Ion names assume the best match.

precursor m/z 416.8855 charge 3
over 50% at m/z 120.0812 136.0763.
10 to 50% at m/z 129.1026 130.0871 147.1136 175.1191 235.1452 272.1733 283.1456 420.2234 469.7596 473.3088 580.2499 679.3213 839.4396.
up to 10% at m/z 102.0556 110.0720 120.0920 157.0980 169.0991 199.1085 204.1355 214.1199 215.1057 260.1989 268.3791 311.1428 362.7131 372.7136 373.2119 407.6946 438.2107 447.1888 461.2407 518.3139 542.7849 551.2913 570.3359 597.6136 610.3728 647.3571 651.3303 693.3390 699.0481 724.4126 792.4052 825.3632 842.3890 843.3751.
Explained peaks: 120.0812 F immonium | 136.0763 Y immonium | 283.1456 a2 | 129.1026 y1-18 | 469.7596 y9(2+) | 839.4396 y8 | 147.1136 y1 | 130.0871 y1-17 | 420.2234 y8(2+) | 473.3088 y5 | 157.0980 internal GV | 260.1989 y2 | 362.7131 y7(2+) | 610.3728 y6 | 551.2913 y10(2+) | 110.0720 H immonium | 724.4126 y7 | 311.1428 b2 | 215.1057 internal VD | 461.2407 y9-17(2+) | 542.7849 y10-17(2+) | 214.1199 internal GGV
Candidates, best first:
  FYVDNHGGVIK, confident
Modified residues: none
Calculated monoisotopic mass: 1247.6299 Da
Error: +3.8 ppm
Intensity explained: 69%
Backbone bonds with an ion: 8 of 10
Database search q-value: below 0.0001
Precursor neutral mass: 1247.635 Da
Order not fixed by the main ion series: G7-V9

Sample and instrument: The sample originates from Desulfofundulus sp. TPOSR. Sample conditions: strain: TPOSR (DSM 110707); genome: GCF_011393055.1; material: cells; treatment: lactate (20 mM) as electron donor; time: mid-exponential phase. Protein digestion was performed with trypsin. Fragment spectra were generated by HCD and measured on Orbitrap Exploris 480.